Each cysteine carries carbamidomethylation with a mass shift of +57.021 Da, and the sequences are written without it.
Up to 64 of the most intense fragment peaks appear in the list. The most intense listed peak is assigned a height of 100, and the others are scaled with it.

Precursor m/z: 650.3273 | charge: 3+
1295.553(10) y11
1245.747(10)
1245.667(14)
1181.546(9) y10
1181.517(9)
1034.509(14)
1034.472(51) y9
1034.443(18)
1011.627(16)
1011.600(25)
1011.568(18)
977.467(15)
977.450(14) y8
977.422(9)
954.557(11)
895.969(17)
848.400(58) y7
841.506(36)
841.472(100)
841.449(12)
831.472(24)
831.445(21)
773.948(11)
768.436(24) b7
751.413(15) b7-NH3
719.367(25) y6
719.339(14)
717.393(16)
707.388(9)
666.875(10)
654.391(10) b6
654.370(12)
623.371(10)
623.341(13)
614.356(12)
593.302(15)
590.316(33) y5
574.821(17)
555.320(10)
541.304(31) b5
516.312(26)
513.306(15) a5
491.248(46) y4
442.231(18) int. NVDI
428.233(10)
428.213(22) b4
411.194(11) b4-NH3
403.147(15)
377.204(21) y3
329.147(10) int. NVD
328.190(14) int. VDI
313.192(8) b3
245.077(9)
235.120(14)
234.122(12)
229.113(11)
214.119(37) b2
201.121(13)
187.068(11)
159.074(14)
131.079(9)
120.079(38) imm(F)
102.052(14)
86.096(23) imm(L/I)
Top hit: VNVDIINFGEEEVNTEK
How sure: good, 90%
Modifications: none
Molecular formula: C84H133N21O32
Calculated mass: 1947.9426 Da
Share of listed intensity explained: 45%
Bond coverage: 13 of 16
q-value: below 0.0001
Measured neutral mass: 1947.960 Da
Order not shown by the fragments: V1-N2, T15-K17

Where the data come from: The sample originates from Homo sapiens. The peptides result from digestion with trypsin. The measurements were made on TripleTOF 5600.